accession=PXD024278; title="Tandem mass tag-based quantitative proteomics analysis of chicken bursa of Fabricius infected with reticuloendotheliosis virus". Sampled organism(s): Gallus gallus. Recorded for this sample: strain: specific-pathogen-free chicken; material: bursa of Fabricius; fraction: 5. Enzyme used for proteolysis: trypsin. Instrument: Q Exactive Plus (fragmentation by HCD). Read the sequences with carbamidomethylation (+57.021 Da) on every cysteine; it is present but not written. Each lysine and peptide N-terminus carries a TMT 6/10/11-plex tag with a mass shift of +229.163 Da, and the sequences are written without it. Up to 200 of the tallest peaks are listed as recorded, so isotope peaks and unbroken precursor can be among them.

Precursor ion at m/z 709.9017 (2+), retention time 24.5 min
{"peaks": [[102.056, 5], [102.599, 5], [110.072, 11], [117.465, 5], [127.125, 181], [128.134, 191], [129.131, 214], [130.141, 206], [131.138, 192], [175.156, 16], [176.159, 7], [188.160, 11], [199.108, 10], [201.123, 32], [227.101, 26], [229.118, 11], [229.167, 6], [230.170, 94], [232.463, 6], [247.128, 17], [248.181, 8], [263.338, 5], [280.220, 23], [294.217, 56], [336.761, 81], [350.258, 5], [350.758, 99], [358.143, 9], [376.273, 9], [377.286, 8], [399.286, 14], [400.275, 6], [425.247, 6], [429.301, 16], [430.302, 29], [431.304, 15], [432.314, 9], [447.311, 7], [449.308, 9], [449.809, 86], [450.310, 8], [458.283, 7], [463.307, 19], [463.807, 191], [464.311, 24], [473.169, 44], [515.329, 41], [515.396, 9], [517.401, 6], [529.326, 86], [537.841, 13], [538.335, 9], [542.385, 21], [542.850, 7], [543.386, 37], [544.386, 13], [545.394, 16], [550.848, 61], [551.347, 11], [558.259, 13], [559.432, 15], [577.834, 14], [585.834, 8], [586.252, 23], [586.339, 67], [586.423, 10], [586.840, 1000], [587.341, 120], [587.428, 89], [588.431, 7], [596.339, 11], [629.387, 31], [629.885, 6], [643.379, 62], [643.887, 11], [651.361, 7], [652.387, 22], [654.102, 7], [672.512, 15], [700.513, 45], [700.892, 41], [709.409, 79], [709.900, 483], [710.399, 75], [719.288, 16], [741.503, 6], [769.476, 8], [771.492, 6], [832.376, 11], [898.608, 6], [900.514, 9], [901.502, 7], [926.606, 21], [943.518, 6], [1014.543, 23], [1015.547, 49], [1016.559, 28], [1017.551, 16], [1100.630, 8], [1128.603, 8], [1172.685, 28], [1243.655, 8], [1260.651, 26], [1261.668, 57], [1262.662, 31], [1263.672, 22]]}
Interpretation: KLPEMDID
Estimated confidence: very strong
Alternative assignments: -
Formula: C57[13C]8H109N11[15N]2O19S | Monoisotopic mass: 1417.7892 Da | Error: -0.3 ppm | Explained intensity: 71% | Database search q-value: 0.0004 | Precursor neutral mass: 1417.789 Da
What each peak is: y2 +ID = 247.128 | y6 = 719.288 | y7 +L = 832.376 | b1 +K = 587.428 | b2 +L = 700.513 | b4 +PE = 926.606 | b4²⁺ = 463.807 | b5²⁺ +M = 529.326 | b6 +D = 1172.685 | b6²⁺ = 586.840 | b7²⁺ +I = 643.379 | y2-H2O = 229.118 | b6-H2O²⁺ = 577.834 | a1 = 559.432 | a2 = 672.512 | a4 = 898.608 | prec-H2O²⁺ = 700.892 | prec²⁺ = 709.900 | internal PE-CO = 199.108 | internal PE = 227.101 | internal PEM = 358.143 | internal PEMD = 473.169 | internal PEMDI = 586.252 | imm(E) = 102.056 | whole tag = 230.170 | reporter = 127.125 | reporter = 128.134 | reporter = 129.131 | reporter = 130.141 | reporter = 131.138 | b4²⁺+i = 464.311 | b6²⁺+i = 587.341 | b1+i = 588.431 | prec²⁺+i = 710.399